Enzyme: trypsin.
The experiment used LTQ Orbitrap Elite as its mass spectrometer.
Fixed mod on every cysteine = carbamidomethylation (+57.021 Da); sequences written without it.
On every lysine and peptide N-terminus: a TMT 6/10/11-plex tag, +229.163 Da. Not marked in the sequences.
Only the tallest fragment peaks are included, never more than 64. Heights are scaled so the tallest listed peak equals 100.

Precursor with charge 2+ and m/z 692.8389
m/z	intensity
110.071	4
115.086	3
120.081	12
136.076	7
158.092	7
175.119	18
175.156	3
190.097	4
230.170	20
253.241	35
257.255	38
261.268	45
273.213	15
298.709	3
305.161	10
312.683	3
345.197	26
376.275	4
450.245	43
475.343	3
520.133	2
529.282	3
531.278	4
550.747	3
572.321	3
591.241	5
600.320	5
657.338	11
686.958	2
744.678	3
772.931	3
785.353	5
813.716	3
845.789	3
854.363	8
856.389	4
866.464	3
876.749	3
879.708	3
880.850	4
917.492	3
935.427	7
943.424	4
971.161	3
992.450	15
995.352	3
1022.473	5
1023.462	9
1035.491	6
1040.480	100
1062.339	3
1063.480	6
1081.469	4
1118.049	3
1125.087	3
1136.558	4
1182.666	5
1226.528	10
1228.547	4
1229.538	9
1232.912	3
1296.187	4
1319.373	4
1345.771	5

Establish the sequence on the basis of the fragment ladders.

Precursor: m/z 692.8389; charge: 2+; neutral mass: 1383.663 Da.

Stepping through the y ions from the C-terminus, beginning from water plus a proton (19.018):
y1 175.119: +156.101 = R
y 450.245: +275.126 = a gap that fits F + Q (order open)
y 785.353: +335.108 = a gap, not read here
y 856.389: +71.036 = A
y 943.424: +87.035 = S
y 1040.480: +97.056 = P
Last y ion to whole peptide (MH+): 344.19 = D with the terminal +229.16

From a start of one proton (1.007), the b ions read from the N-terminal end:
b1 345.197: +344.190 = D with the terminal +229.16
b3 529.282: +184.085 = a gap that fits P + S (order open)
b4 600.320: +71.038 = A
b5 657.338: +57.018 = G
b7 935.427: +278.089 = a gap that fits D + Y, or F + M, or M + M(+15.99) (order open)
b8 992.450: +57.023 = G
b9 1063.480: +71.030 = A
Step from the final b ion to the whole peptide (MH+ - H2O): 303.18 = a gap that fits F + R (order open)

Given the precursor mass, the b ion at 1063.480 and the y ion at 175.119 break bonds that are 147.08 apart: F

From these steps alone: DPSAG<gap 278.089>GAFR.

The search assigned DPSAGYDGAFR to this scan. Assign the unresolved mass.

278.089: YD, 278.090 by calculation
Whole peptide: calculated 1383.662 Da, measured 1383.663.

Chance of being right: 0.99
Peak assignments:
F immonium	120.081
Y immonium	136.076
y1-NH3	158.092
y1	175.119
whole tag	230.170
y2-NH3	305.161
b1	345.197
y4	450.245
b3	529.282
a4	572.321
internal PSAGYD	591.241
b4	600.320
b5	657.338
y7	785.353
y8	856.389
b7	935.427
y9	943.424
b8	992.450
y10-H2O	1022.473
y10-NH3	1023.462
a9	1035.491
y10	1040.480
b9	1063.480